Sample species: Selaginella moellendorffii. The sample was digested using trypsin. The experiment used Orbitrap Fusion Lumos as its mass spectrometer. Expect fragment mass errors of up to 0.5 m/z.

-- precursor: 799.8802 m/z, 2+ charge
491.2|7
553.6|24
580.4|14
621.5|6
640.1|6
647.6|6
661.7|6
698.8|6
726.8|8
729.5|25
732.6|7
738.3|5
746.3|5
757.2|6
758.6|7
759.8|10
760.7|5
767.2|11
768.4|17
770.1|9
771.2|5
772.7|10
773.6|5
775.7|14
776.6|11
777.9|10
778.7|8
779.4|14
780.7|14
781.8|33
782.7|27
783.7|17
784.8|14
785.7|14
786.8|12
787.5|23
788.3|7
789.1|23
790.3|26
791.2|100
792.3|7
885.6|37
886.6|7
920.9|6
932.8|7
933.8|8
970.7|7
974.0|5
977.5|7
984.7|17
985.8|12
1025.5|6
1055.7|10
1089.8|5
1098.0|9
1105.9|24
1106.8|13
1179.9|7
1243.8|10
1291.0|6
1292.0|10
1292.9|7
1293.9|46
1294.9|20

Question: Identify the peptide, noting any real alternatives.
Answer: QQVSTAVTYDEAMR
Conf.: 0.99

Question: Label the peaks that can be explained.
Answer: 621.5 -> y5, 885.6 -> y7, 984.7 -> y8, 1055.7 -> y9, 1243.8 -> y11, 1293.9 -> b12, 791.2 -> p-H2O(2+), 886.6 -> y7 isotope, 985.8 -> y8 isotope, 1294.9 -> b12 isotope

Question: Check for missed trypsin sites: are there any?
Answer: Zero.

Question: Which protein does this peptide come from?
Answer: Fe-S cluster assembly factor HCF101, chloroplastic (SELMODRAFT_91144, D8RCM4), residues 375 to 388.

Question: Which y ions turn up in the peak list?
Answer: y5, y7, y8, y9 and y11.

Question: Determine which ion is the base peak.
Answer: m/z 791.2 is due to p-H2O(2+), that is, the whole peptide after loss of water.